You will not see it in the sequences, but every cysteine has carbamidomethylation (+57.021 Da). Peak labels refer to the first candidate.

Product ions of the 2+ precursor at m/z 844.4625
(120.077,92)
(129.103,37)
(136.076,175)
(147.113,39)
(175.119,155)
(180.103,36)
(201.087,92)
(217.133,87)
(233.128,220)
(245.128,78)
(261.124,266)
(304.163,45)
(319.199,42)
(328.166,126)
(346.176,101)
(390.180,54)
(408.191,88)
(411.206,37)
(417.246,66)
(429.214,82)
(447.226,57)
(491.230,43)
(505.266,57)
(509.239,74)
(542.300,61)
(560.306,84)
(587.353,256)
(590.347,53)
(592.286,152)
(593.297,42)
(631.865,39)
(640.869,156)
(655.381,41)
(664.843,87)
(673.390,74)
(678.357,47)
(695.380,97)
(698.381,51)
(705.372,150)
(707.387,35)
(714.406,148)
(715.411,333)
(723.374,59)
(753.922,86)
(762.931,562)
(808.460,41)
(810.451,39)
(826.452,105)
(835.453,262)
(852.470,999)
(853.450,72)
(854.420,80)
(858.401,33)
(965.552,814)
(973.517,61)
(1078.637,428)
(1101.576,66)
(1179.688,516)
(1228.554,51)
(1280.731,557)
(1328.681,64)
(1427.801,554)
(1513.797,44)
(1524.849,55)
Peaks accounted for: immonium Y (136.076); y1 (175.119); int. PF-CO (217.133); a2 (233.128); int. PF (245.128); b2 (261.124); y2 (304.163); int. PFT-H2O (328.166); int. PFT (346.176); b3-H2O (390.180); b3 (408.191); y3 (417.246); int. PFTT (447.226); b4-H2O (491.230); b4 (509.239); int. PFTTL (560.306); y5 (587.353); y10^2 (590.347); y11-H2O^2 (631.865); y11^2 (640.869); int. PFTTLL (673.390); a6 (695.380); y6-NH3 (698.381); y12^2 (714.406); y6 (715.411); b6 (723.374); y13-H2O^2 (753.922); y13^2 (762.931); p-H2O^2 (835.453); y7 (852.470); y8 (965.552); b8 (973.517); y9 (1078.637); b9 (1101.576); y10 (1179.688); y11 (1280.731); y12 (1427.801); b13 (1513.797); y13 (1524.849)
Plausible peptides: {"YPFTTLLHQGLIER": "99%"}
Modified residues: none | Molecular formula: C79H122N20O21 | Error: +0.7 ppm | Share of listed intensity explained: 83% | Bonds covered: 12 of 13 | Organism: Sordaria macrospora | Precursor neutral mass: 1686.910 Da | Residues the ladder does not order: G10-L11

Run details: Taxonomy: Sordaria macrospora. Enzyme: trypsin.